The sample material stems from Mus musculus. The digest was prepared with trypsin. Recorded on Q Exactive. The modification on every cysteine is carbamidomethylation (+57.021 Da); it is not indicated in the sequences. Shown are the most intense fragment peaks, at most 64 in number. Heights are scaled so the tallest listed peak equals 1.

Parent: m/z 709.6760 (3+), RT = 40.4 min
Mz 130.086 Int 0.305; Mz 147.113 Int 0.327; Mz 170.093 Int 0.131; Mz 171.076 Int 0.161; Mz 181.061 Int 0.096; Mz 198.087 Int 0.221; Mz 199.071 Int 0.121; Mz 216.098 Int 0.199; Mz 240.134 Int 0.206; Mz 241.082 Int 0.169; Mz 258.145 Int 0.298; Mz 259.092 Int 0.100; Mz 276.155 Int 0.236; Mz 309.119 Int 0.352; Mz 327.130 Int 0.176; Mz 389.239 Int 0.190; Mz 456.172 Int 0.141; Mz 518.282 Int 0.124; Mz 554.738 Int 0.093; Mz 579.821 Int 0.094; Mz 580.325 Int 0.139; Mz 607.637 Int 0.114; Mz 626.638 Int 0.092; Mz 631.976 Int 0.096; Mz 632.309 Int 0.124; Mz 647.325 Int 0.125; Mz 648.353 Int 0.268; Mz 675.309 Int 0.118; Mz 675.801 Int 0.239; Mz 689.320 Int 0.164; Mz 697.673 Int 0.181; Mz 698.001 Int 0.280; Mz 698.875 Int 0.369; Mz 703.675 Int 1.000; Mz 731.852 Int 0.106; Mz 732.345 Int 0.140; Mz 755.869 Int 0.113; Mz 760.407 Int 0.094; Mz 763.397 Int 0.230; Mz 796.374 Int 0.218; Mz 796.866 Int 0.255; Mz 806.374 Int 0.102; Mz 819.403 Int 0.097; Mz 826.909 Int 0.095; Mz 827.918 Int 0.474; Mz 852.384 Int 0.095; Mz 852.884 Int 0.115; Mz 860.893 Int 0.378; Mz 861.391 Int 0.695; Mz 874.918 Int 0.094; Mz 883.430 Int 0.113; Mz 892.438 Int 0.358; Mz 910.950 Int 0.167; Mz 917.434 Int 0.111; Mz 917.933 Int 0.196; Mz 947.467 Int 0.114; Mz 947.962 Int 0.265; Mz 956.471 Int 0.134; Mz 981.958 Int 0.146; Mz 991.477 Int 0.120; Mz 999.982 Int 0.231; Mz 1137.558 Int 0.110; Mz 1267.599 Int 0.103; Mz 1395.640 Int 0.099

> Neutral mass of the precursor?
2126.006 Da. Working: subtract the proton mass 1.00728 from the m/z, then multiply by 3.

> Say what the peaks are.
130.086 y(1)-NH3 | 147.113 y(1) | 198.087 b(2)-H2O | 199.071 b(2)-NH3 | 216.098 b(2) | 241.082 internal-EE-H2O | 258.145 y(2)-H2O | 259.092 internal-EE | 276.155 y(2) | 327.130 b(3)-NH3 | 389.239 y(3) | 456.172 b(4)-NH3 | 518.282 y(4) | 554.738 b(9)-NH3 2+ | 579.821 y(9) 2+ | 647.325 y(5) | 648.353 y(10) 2+ | 675.309 b(11)-H2O 2+ | 675.801 b(11)-NH3 2+ | 698.875 y(11) 2+ | 703.675 p-H2O 3+ | 731.852 b(12)-H2O 2+ | 732.345 b(12)-NH3 2+ | 760.407 y(6) | 763.397 y(12) 2+ | 796.374 b(13)-H2O 2+ | 796.866 b(13)-NH3 2+ | 819.403 y(13)-NH3 2+ | 827.918 y(13) 2+ | 860.893 b(14)-H2O 2+ | 861.391 b(14)-NH3 2+ | 883.430 y(14)-H2O 2+ | 892.438 y(14) 2+ | 917.434 b(15)-H2O 2+ | 917.933 b(15)-NH3 2+ | 947.467 y(15)-H2O 2+ | 947.962 y(15)-NH3 2+ | 956.471 y(15) 2+ | 981.958 b(16)-H2O 2+ | 991.477 y(16)-NH3 2+ | 999.982 y(16) 2+

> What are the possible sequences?
QSQEEETHRLEIEELEK (confident, 99%)

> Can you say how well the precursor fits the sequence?
Compared with the calculated m/z (709.6782), the error amounts to -3.1 ppm.

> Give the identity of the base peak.
m/z 703.675 is labelled p-H2O 3+, which refers to the whole peptide after loss of water.

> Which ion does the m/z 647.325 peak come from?
You are looking at y(5) at m/z 647.325, which corresponds to the last 5 residues (EELEK), charge 1+.

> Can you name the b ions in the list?
b2.